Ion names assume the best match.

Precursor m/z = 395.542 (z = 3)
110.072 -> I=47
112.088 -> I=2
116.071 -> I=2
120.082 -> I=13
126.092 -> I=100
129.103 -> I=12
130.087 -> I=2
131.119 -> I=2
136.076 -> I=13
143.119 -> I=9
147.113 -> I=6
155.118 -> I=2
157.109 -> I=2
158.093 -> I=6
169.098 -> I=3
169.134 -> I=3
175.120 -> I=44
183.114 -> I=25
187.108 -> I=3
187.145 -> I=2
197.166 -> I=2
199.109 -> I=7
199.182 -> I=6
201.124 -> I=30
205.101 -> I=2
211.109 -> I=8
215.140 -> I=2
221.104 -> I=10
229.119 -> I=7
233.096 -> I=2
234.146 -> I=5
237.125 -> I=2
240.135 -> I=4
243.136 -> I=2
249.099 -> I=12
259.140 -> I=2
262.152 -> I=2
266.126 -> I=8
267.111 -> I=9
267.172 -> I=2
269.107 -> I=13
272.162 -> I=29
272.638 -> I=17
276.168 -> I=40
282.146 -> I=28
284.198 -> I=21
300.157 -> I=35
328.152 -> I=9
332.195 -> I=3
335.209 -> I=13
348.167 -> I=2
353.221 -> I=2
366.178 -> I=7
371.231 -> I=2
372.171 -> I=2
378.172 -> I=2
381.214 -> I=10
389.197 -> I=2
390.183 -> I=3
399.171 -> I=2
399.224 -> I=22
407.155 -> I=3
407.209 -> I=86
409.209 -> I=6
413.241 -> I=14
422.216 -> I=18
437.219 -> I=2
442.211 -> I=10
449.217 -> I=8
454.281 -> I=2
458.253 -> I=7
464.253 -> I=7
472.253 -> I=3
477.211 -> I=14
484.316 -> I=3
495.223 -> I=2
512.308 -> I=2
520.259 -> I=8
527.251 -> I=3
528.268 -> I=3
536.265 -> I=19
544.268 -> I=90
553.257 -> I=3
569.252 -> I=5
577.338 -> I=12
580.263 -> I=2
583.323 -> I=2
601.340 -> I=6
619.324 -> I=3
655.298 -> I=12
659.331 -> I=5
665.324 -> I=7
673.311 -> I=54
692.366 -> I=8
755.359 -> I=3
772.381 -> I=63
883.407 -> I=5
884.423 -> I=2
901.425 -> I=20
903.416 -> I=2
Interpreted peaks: 175.120: y1 +R, 276.168: y2 +T, 407.209: y3 +M, 544.268: y4 +H, 272.638: y4^2, 673.311: y5 +E, 772.381: y6 +V, 901.425: y7 +E, 284.198: b2 +[Acetyl]-IK, 413.241: b3 +E, 512.308: b4 +V, 157.109: y1-18, 158.093: y1-17, 259.140: y2-17, 389.197: y3-18, 390.183: y3-17, 655.298: y5-18, 328.152: y5-18^2, 755.359: y6-17, 883.407: y7-18, 442.211: y7-18^2, 267.172: b2-17, 484.316: a4, 201.124: int(EV-28), 205.101: int(MT-28), 211.109: int(EV-18), 229.119: int(EV), 233.096: int(MT), 249.099: int(EH-18), 267.111: int(EH), 269.107: int(HM), 348.167: int(VEH-18), 366.178: int(VEH), 495.223: int(EVEH), 110.072: immonium H, 112.088: immonium R-17
Best candidate: [Acetyl]-IKEVEHMTR
Probability correct: 98%
Elemental formula: C50H85N15O16S
Calculated monoisotopic mass: 1183.6019 Da
Intensity explained: 54%
From protein: Leucine-rich repeat-containing protein 45 (LRRC45, Q96CN5)
Position in protein: 434-442
Taxon: Homo sapiens

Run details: The sample was taken from Homo sapiens. The digesting enzyme was trypsin. The fragmentation method was HCD.